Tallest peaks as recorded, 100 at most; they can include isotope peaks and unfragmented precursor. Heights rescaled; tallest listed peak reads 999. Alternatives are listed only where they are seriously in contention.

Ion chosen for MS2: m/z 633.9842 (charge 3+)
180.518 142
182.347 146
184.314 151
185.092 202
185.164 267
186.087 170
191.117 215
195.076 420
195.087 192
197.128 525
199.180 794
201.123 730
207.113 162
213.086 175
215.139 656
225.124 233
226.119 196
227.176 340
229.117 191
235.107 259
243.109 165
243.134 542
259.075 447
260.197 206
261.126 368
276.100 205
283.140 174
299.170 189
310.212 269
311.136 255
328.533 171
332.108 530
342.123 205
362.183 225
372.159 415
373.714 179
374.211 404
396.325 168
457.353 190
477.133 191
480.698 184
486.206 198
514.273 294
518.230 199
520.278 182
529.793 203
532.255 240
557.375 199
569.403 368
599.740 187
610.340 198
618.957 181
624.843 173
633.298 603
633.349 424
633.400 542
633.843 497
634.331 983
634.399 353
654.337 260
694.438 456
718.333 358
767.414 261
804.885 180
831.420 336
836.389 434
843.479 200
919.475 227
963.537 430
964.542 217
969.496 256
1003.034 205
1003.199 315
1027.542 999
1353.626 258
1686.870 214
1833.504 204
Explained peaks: 259.075 -> b2-NH3; 276.100 -> b2; 372.159 -> b3-NH3; 514.273 -> y8++; 518.230 -> b4; 532.255 -> y4; 654.337 -> y5-CH4SO; 718.333 -> y5; 831.420 -> y6; 963.537 -> y8-CH4SO; 964.542 -> y8-CH4SO M+1; 1027.542 -> y8
Best match: QM(ox)LEIGGQPVIWHTM(ox)K
Probability correct: 0.90
PTMs: oxidation on M2 and oxidation on M15 | Formula: C84H134N22O24S2 | Monoisotopic mass: 1898.9383 Da | Precursor mass error: -3.9 ppm | Intensity explained: 19% | Cleavages seen: 6 of 15 | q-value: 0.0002 | From protein: 2-C-methyl-D-erythritol 4-phosphate cytidylyltransferase (ispD, Q8KCU3) | Position in protein: 25-40 | Organism: Chlorobaculum tepidum | Precursor neutral mass: 1898.931 Da

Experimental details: Taxon: Chlorobaculum tepidum TLS. Experimental condition: material: whole cell lysate; time: 20 hours post incubation. The proteins had been digested by trypsin. Fragmentation technique: HCD.